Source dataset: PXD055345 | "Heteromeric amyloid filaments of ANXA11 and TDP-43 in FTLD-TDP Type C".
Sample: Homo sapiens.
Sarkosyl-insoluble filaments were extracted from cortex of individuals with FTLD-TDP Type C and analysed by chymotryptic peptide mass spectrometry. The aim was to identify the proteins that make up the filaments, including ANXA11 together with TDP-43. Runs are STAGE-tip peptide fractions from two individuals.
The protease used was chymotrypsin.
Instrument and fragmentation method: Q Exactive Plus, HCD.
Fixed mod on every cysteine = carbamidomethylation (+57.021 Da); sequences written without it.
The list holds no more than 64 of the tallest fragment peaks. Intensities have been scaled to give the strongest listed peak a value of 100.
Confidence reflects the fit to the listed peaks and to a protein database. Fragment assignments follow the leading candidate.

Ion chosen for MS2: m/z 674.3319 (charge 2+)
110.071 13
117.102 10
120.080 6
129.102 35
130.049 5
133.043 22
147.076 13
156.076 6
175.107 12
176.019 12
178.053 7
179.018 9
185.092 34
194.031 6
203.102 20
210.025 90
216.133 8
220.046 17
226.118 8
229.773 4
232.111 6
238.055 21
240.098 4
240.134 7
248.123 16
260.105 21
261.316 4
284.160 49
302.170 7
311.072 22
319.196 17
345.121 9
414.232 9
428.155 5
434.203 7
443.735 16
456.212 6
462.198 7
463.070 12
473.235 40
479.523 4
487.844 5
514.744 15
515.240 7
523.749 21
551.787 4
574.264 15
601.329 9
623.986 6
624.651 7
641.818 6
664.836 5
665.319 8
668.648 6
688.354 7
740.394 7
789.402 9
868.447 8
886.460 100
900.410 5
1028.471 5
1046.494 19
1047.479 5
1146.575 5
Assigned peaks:
147.08	y1
248.12	y2
473.24	y4
601.33	y5
688.35	y6
789.40	y7
886.46	y8
443.74	y8++
1046.49	y9
523.75	y9++
203.10	b2
302.17	b3
462.20	b4
130.05	y1-NH3
456.21	y4-NH3
868.45	y8-H2O
1028.47	y9-H2O
514.74	y9-H2O++
515.24	y9-NH3++
185.09	b2-H2O
284.16	b3-H2O
175.11	a2
434.20	a4
665.32	parent-H2O++
216.13	internal-SK
226.12	internal-PQ
232.11	internal-VC-CO
260.11	internal-VC
414.23	internal-PTSK
133.04	imm(C(cam))
Top hit: TTVCPTSKPQTQ (firm, 99%)
Chemical formula: C55H94N16O21S
Calculated mass: 1346.6500 Da
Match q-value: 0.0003
Source protein: Proto-oncogene tyrosine-protein kinase Src (SRC, P12931)
Position in protein: 245-256
Order not shown by the fragments: P9-Q10